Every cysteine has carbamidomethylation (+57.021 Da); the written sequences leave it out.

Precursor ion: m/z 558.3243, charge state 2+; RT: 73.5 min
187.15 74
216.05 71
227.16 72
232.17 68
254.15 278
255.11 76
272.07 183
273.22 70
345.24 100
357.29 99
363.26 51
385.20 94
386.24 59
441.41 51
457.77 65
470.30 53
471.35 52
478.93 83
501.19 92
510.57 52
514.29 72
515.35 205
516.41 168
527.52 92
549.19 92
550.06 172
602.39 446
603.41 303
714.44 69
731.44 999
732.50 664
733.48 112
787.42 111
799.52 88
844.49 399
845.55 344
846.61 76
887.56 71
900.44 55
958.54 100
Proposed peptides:
1. GTLIESGIIGR | 0.99
PTMs: none
Molecular formula: C48H86N14O16
Calculated mass: 1114.6346 Da
Bonds covered: 6 of 10
Organism: Homo sapiens
Specificity: one end was not made by the enzyme
Residues the ladder does not order: G1-L3, G7-I8, G10-R11
Fragment annotation:
187.15 74 none
216.05 71 none
227.16 72 none
232.17 68 y2+
254.15 278 b3-H2O+
255.11 76 none
272.07 183 b3+
273.22 70 none
345.24 100 y3+
357.29 99 a4+
363.26 51 none
385.20 94 b4+
386.24 59 none
441.41 51 y4-NH3+
457.77 65 none
470.30 53 y9-H2O++
471.35 52 none
478.93 83 none
501.19 92 none
510.57 52 none
514.29 72 b5+
515.35 205 y5+
516.41 168 none
527.52 92 none
549.19 92 parent-H2O++
550.06 172 none
602.39 446 y6+
603.41 303 none
714.44 69 y7-NH3+
731.44 999 y7+
732.50 664 none
733.48 112 none
787.42 111 none
799.52 88 none
844.49 399 y8+
845.55 344 none
846.61 76 none
887.56 71 none
900.44 55 none
958.54 100 none

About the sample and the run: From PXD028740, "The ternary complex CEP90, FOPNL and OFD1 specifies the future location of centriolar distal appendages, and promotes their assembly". Material from Homo sapiens was analysed. Centrosome-nucleus complexes, streptavidin pull-down of biotinylated proteins, short SDS gel plug, trypsin in-gel digestion, ZipTip desalting; nano-LC C18, Orbitrap Fusion, HCD with ion trap MS/MS, label-free quantification. The proteins had been digested by trypsin. Tandem mass spectra were obtained on Orbitrap Fusion by means of CID fragmentation. Fragments were measured at unit resolution, so match them within 0.5 m/z.